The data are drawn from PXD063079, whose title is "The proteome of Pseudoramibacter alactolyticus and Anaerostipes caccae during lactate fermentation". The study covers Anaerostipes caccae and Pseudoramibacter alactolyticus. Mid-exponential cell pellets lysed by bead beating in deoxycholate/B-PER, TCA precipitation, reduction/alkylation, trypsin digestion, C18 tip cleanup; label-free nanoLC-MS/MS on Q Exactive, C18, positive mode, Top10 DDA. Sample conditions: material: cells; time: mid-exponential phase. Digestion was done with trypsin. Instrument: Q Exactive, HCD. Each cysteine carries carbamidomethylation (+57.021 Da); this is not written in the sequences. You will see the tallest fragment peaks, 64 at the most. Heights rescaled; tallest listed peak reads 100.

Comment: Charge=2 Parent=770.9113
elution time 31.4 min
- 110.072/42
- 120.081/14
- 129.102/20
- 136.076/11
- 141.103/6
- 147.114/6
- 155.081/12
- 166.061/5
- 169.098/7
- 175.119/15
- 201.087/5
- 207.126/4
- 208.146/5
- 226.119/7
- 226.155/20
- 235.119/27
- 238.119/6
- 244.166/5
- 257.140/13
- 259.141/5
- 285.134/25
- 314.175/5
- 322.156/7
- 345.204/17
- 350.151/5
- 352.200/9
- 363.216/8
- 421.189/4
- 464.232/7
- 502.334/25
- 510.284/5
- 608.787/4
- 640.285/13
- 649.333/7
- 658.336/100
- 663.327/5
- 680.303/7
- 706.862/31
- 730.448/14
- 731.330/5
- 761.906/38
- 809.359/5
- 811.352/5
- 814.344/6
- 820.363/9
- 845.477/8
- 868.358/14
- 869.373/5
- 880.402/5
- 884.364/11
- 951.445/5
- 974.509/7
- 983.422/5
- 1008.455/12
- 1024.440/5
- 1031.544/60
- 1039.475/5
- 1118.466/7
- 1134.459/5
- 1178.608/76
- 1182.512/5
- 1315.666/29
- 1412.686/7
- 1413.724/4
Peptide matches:
#1 KPHFGEDLDLITR 0.99
Calculated monoisotopic mass: 1539.8045 Da | Precursor error: +2.3 ppm | Intensity explained: 68% | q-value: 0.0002 | From protein: Pyridine nucleotide-disulfide oxidoreductase (ANACAC_01731, B0MDT8) | Species: Anaerostipes caccae | Order not fixed by the main ion series: L8-D9, L10-T12
Annotation: [(110.072, "H immonium"), (120.081, "F immonium"), (175.119, "y1"), (207.126, "internal PH-CO"), (208.146, "b2-H2O"), (226.155, "b2"), (235.119, "internal PH"), (257.140, "internal HF-CO"), (259.141, "y2-NH3"), (285.134, "internal HF"), (345.204, "b3-H2O"), (363.216, "b3"), (502.334, "y4"), (510.284, "b4"), (649.333, "y11-H2O(2+)"), (658.336, "y11(2+)"), (706.862, "y12(2+)"), (730.448, "y6"), (761.906, "prec-H2O(2+)"), (845.477, "y7"), (974.509, "y8"), (1031.544, "y9"), (1039.475, "b9"), (1178.608, "y10"), (1315.666, "y11")]